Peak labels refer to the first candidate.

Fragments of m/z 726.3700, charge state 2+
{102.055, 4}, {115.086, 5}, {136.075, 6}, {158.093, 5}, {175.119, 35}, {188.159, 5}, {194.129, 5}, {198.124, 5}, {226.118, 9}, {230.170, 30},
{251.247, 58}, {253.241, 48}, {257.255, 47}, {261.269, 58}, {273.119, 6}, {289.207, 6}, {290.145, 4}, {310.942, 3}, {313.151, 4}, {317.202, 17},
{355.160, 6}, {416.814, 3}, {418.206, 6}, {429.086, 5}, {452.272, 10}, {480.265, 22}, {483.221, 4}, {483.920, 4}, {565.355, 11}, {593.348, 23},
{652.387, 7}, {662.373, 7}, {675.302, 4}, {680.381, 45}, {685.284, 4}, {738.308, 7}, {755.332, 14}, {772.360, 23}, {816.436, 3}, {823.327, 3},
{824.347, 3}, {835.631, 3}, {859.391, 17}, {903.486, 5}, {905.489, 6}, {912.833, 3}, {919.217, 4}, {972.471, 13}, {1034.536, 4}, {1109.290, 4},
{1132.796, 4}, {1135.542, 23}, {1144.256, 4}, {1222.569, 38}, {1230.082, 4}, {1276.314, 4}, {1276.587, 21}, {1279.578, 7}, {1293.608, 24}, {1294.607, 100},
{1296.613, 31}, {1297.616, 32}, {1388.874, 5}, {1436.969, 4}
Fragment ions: 175.119: y1 | 290.145: y2 | 418.206: y3 | 675.302: y5 | 772.360: y6 | 859.391: y7 | 972.471: y8 | 1135.542: y9 | 317.202: b1 | 480.265: b2 | 593.348: b3 | 680.381: b4 | 905.489: b6 | 1034.536: b7 | 158.093: y1-NH3 | 273.119: y2-NH3 | 755.332: y6-NH3 | 662.373: b4-H2O | 289.207: a1 | 452.272: a2 | 565.355: a3 | 652.387: a4 | 313.151: SPQ internal | 355.160: PQE internal | 483.221: PQEQ internal | 102.055: imm. E | 136.075: imm. Y | 230.170: cleaved tag
Rank 1: (+229.16)-SYLSPQEQDR
Probability correct: 99%
Formula: C59[13C]4H99N16[15N]O22; Theoretical neutral mass: 1450.7255 Da; Precursor mass error: -0.0 ppm; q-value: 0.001; Source protein: Afadin (MGAL_10B075849, A0A8B6HJJ4); Location: 785-794; Measured neutral mass: 1450.725 Da; Order taken from the database: none

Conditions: This sample is of Mytilus galloprovincialis origin. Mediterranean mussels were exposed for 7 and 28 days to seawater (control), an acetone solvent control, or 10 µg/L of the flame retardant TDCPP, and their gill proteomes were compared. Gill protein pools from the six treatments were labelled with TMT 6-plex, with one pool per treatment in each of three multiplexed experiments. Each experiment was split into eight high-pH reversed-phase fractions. Sample details: run type: fraction series; material: gills; mixed conditions: control, solvent control (acetone) and TDCPP 10 µg/L at 7 and 28 days; extract: high pH reversed-phase peptide fraction; fraction: fraction 2. Enzyme: trypsin. Instrument of acquisition: LTQ Orbitrap Elite.